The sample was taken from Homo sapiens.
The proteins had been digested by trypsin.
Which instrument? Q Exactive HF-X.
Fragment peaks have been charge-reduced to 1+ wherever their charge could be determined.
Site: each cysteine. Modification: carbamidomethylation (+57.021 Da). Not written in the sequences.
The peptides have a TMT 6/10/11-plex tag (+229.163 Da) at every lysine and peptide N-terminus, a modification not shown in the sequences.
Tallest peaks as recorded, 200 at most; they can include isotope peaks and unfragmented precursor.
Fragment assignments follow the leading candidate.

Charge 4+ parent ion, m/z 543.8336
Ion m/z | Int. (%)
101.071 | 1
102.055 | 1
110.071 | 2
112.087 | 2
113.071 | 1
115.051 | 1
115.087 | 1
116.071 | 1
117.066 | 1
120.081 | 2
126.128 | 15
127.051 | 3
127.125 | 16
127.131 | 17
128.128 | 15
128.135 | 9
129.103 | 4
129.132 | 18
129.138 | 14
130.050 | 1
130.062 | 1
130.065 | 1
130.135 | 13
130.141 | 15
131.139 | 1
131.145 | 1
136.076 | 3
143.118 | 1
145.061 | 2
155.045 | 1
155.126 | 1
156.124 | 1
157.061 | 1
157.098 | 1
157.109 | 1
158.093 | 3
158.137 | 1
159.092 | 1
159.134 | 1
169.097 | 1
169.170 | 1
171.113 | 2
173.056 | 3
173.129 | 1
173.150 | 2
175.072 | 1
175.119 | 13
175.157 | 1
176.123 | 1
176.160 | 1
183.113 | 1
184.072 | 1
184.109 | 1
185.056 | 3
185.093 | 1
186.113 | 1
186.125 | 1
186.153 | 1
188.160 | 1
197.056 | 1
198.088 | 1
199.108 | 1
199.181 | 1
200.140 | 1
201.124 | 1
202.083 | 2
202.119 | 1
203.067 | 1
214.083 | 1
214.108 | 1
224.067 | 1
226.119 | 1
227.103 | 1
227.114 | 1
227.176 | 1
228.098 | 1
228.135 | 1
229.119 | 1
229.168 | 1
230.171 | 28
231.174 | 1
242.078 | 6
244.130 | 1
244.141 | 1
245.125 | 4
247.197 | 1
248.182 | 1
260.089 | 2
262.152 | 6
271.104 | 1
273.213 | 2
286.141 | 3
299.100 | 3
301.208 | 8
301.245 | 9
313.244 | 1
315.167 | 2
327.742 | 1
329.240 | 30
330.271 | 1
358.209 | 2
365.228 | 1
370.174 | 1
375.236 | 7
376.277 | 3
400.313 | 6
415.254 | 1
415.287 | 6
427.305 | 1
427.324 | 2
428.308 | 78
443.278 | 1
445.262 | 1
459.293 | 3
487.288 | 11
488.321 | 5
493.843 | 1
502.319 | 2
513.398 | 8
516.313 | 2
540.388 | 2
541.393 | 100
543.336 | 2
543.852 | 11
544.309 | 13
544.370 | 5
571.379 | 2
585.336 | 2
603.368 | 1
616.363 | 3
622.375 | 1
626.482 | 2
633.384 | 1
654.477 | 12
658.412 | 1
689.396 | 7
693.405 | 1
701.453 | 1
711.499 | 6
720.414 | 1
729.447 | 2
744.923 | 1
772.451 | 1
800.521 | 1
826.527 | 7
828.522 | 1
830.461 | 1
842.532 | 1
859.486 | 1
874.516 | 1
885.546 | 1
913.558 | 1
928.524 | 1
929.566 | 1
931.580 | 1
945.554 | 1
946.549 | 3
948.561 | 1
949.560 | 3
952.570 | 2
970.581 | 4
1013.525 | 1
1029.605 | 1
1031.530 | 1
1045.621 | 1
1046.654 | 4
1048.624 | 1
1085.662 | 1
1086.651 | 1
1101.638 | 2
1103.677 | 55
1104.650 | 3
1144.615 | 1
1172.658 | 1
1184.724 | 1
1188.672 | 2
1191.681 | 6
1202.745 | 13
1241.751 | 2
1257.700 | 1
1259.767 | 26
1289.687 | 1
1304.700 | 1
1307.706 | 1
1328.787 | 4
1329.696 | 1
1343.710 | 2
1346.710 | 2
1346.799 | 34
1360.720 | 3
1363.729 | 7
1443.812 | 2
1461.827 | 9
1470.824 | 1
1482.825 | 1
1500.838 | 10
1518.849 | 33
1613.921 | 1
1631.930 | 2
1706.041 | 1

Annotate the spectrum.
{"175.12": "y(1) +R", "262.15": "y(2) +S", "375.24": "y(3) +L", "488.32": "y(4) +L", "689.40": "y(6) +SN", "1046.65": "y(7) +K", "1103.68": "y(8) +G", "1202.75": "y(9) +V", "1259.77": "y(10) +G", "1346.80": "y(11) +S", "1461.83": "y(12) +D", "1518.85": "y(13) +G", "1631.93": "y(14) +I", "329.24": "b(1) +V", "428.31": "b(2) +V", "541.39": "b(3) +L", "654.48": "b(4) +I", "711.50": "b(5) +G", "826.53": "b(6) +D", "913.56": "b(7) +S", "970.58": "b(8) +G", "157.11": "y(1)-H2O", "158.09": "y(1)-NH3", "244.14": "y(2)-H2O", "245.13": "y(2)-NH3", "358.21": "y(3)-NH3", "585.34": "y(5)-NH3", "1085.66": "y(8)-H2O", "1086.65": "y(8)-NH3", "1241.75": "y(10)-H2O", "1328.79": "y(11)-H2O", "1443.81": "y(12)-H2O", "1500.84": "y(13)-H2O", "1613.92": "y(14)-H2O", "952.57": "b(8)-H2O", "301.25": "a(1)", "400.31": "a(2)", "513.40": "a(3)", "626.48": "a(4)", "117.07": "internal SG-CO", "127.05": "internal SG-H2O", "129.10": "internal GV-CO", "143.12": "internal IG-CO", "145.06": "internal SG", "157.10": "internal GV", "171.11": "internal IG", "173.06": "internal GD", "173.13": "internal LS-CO", "175.07": "internal DS-CO", "183.11": "internal LS-H2O", "184.07": "internal SN-H2O", "185.06": "internal DS-H2O", "199.18": "internal LI-CO", "200.14": "internal NL-CO", "201.12": "internal LS", "202.08": "internal SN", "203.07": "internal DS", "226.12": "internal SGV-H2O", "227.18": "internal LI", "228.14": "internal NL", "242.08": "internal GDS-H2O", "244.13": "internal SGV", "260.09": "internal GDS", "286.14": "internal IGD", "315.17": "internal SNL", "415.29": "internal GK", "502.32": "internal GKS", "571.38": "internal GVGK", "616.36": "internal GKSN", "112.09": "immonium R-NH3", "230.17": "cleaved tag", "126.13": "reporter ion", "127.13": "reporter ion", "127.13": "reporter ion", "128.13": "reporter ion", "128.14": "reporter ion", "129.13": "reporter ion", "129.14": "reporter ion", "130.14": "reporter ion", "130.14": "reporter ion", "131.14": "reporter ion", "131.15": "reporter ion", "176.12": "y(1) iso1", "231.17": "cleaved tag iso1"}

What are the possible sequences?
{"VVLIGDSGVGKSNLLSR": 0.99}

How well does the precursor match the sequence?
Error +0.4 ppm vs. calculated m/z 543.8334.

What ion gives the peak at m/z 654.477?
The peak at m/z 654.477 is assigned to b(4), which represents the first 4 residues (VVLI), charge 1+.